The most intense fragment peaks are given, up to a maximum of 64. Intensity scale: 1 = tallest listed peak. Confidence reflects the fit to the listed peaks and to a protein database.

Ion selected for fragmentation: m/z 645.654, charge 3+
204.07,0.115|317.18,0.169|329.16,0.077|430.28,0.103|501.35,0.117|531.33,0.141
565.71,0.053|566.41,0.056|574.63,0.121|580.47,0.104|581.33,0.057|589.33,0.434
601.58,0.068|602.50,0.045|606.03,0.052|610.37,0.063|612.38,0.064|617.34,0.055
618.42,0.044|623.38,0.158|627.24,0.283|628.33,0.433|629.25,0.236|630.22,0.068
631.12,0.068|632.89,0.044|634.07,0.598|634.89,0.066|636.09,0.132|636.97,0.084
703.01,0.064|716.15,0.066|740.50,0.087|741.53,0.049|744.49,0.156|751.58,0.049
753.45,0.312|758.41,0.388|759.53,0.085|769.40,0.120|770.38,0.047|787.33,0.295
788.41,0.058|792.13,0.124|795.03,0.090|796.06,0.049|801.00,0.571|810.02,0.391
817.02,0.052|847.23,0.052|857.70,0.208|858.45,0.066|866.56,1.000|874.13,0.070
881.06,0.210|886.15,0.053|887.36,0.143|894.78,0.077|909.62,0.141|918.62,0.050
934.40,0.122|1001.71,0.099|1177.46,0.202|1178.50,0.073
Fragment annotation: y2 at 204.07 | y3 at 317.18 | b4 at 329.16 | y4 at 430.28 | y9^2 at 501.35 | y5 at 531.33 | y10^2 at 574.63 | b12-H2O^2 at 580.47 | b12^2 at 589.33 | y11^2 at 610.37 | y6-NH3 at 628.33 | b14^2 at 703.01 | b8 at 716.15 | y7-H2O at 740.50 | b15-H2O^2 at 744.49 | b15^2 at 753.45 | y7 at 758.41 | y7 isotope at 759.53 | b9 at 787.33 | b9 isotope at 788.41 | y15-H2O^2 at 795.03 | b16-H2O^2 at 801.00 | b16^2 at 810.02 | b17^2 at 866.56 | y17-H2O^2 at 881.06 | y8 at 887.36 | y18-H2O^2 at 909.62 | y18^2 at 918.62 | b10 at 934.40 | b12 at 1177.46 | b12 isotope at 1178.50
Putative peptide: VGGN[+0.9840]GNESAFNELNTLLGK
Match confidence: fairly high, 90%
Theoretical neutral mass: 1933.9381 Da | Share of listed intensity explained: 66% | Neutral mass: 1933.940 Da | Residues the ladder does not order: G2-N4, G5-S8, L13-N14, G18-K19

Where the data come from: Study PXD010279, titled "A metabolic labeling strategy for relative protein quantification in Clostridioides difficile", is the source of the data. Organism(s): Clostridioides difficile 630. The sample: strain: 630Δerm; material: cells; extract: cytosolic protein fraction; medium: brain heart infusion (BHI) complex medium; time: early stationary phase; internal standard: 15N-labelled cells grown on 15N-CDCM. Proteolysis was carried out with trypsin. Spectra were recorded on LTQ Orbitrap Velos using CID fragmentation. Fragment tolerance: 0.5 m/z.